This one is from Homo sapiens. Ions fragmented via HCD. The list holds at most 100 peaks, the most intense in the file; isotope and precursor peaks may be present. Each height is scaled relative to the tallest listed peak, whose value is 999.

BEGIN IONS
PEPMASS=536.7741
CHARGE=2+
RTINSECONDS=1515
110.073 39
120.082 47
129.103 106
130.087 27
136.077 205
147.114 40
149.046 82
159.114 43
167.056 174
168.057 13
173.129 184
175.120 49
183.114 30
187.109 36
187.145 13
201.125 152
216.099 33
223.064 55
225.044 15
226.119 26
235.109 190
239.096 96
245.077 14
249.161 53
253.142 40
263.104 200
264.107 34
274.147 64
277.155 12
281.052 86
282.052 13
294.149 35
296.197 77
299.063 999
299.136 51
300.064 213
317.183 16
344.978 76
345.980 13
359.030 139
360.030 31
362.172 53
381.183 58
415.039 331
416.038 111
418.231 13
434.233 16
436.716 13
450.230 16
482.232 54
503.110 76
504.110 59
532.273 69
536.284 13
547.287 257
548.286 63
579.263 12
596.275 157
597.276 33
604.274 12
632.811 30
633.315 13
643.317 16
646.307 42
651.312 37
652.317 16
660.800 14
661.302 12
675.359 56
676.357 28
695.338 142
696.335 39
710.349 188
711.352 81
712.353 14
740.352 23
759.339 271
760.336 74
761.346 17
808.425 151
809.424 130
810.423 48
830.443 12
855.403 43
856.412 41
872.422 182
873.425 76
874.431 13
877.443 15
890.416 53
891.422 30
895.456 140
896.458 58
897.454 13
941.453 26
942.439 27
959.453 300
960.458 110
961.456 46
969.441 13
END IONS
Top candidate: ISLYNTSM[Oxidation]K - 99%
Calculated mass: 1071.5270 Da
Error: +6.1 ppm
Organism: Homo sapiens
Neutral mass: 1071.534 Da
Residues whose order the peaks leave open: none
Peak identities: y8 (959.453), y6 (759.339), Imm-Y (136.077), a2 (173.129), y7 (872.422), y5 (596.275), b2 (201.125), y7-CH4SO (808.425), y6-CH4SO (695.338), y8-CH4SO (895.456), y7-CH4SO 13C (809.424), y8 13C (960.458), y1-H2O (129.103), b3-H2O (296.197), y7 13C (873.425), y6 13C (760.336), y5-CH4SO (532.273), y3 (381.183), y8-CH4SO 13C (896.458), y4 (482.232), y7-CH4SO 13C2 (810.423), y8 13C2 (961.456), y7-NH3 (855.403), y7-NH3 13C (856.412), y1 (147.114), y6-CH4SO 13C (696.335), y2 (294.149), y5 13C (597.276), b2-H2O (183.114), y1-NH3 (130.087), y8-H2O (941.453), y6 13C2 (761.346), y3-CH4SO (317.183), y7 13C2 (874.431), y8-CH4SO 13C2 (897.454), y7 2+ (436.716), y4-CH4SO (418.231)